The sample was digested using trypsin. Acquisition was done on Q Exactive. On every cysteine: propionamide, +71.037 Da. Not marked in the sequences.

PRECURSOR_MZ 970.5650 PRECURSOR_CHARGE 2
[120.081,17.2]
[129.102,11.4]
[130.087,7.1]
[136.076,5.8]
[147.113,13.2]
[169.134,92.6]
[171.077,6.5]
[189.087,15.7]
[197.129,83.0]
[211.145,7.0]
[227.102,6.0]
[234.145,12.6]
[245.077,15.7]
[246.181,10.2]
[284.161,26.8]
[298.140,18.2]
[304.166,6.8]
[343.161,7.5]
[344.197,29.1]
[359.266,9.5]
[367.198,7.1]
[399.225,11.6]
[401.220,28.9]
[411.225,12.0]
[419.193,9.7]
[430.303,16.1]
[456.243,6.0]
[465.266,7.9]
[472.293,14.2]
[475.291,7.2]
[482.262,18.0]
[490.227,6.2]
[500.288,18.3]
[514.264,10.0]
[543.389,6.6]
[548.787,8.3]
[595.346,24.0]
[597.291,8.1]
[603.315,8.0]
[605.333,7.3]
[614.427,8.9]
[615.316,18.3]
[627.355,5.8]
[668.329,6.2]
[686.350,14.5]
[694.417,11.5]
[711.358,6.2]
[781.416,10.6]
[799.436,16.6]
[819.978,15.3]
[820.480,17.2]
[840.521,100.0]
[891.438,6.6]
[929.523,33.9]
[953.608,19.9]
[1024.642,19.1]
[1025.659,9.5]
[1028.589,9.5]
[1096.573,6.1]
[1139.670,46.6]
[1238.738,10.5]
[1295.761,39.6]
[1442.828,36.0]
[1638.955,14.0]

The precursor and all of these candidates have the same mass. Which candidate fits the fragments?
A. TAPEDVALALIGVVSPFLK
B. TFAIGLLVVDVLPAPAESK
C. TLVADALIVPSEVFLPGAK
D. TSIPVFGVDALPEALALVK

D, that is, TSIPVFGVDALPEALALVK.

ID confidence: high
Peaks accounted for: 147.113 y1+ +K, 246.181 y2+ +V, 359.266 y3+ +L, 430.303 y4+ +A, 543.389 y5+ +L, 614.427 y6+ +A, 840.521 y8+ +PE, 953.608 y9+ +L, 1024.642 y10+ +A, 1139.670 y11+ +D, 1238.738 y12+ +V, 1295.761 y13+ +G, 1442.828 y14+ +F, 1638.955 y16+ +PV, 819.978 y16++, 189.087 b2+ +TS, 399.225 b4+ +IP, 129.102 y1-H2O+, 130.087 y1-NH3+, 171.077 b2-H2O+, 284.161 b3-H2O+, 627.355 b6-H2O+, 169.134 int(PV-CO), 197.129 int(PV), 211.145 int(IP), 227.102 int(PE), 298.140 int(PEA), 304.166 int(VFG), 343.161 int(GVDA), 344.197 int(PVF), 401.220 int(PVFG), 411.225 int(ALPE), 419.193 int(FGVD), 482.262 int(PEALA), 500.288 int(PVFGV), 595.346 int(PEALAL), 615.316 int(PVFGVD), 120.081 F immonium, 820.480 y16++ 13C